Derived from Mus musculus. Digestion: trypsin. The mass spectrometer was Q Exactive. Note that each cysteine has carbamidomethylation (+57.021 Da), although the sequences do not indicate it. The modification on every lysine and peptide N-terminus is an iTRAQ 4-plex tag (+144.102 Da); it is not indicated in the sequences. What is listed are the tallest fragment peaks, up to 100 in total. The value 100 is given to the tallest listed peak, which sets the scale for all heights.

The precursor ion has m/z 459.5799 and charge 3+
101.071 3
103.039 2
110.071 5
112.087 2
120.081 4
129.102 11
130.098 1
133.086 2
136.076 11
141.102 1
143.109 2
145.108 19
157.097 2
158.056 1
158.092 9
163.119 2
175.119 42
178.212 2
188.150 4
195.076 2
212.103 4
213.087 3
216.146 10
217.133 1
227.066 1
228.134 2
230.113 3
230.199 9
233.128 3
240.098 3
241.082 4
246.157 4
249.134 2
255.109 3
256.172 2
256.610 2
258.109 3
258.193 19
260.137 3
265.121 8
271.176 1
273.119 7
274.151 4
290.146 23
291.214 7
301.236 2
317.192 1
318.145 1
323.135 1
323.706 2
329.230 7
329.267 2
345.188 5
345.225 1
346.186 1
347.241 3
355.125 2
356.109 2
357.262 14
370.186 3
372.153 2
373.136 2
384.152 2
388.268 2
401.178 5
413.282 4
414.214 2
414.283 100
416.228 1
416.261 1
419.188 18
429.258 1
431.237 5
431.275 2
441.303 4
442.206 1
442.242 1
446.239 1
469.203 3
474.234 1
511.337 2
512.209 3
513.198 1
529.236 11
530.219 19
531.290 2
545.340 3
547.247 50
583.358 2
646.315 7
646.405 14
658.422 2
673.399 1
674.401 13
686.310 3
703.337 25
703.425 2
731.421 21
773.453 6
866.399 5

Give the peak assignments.
ion	m/z
imm(Q)	101.071
imm(R-NH3)	112.087
VG-CO internal	129.102
imm(Y)	136.076
intact tag	145.108
VG internal	157.097
y1-NH3	158.092
y1	175.119
VQ internal	228.134
QE-CO internal	230.113
a1	230.199
QE-H2O internal	240.098
QE internal	258.109
b1	258.193
y4-H2O(2+)	265.121
y2-NH3	273.119
y2	290.146
GPY internal	318.145
a2	329.267
QED-H2O internal	355.125
b2	357.262
QED internal	373.136
y3-H2O	401.178
b3	414.283
y3	419.188
b4	511.337
y4-H2O	529.236
y4-NH3	530.219
y4	547.247
y5	646.315
a5	646.405
b5	674.401
y6-NH3	686.310
y6	703.337
a6	703.425
b6	731.421
y7	866.399

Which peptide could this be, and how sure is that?
1. LVGPYGVQEDR	very strong

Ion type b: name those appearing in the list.
b1, b2, b3, b4, b5 and b6.

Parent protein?
Transmembrane protein 210 (Tmem210, Q9D2F0), residues 86 to 96.

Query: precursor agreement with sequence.
theoretical_mz=459.5812; error=-2.8 ppm.

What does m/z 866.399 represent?
m/z 866.399 represents y7, namely the last 7 residues (YGVQEDR), charge 1+.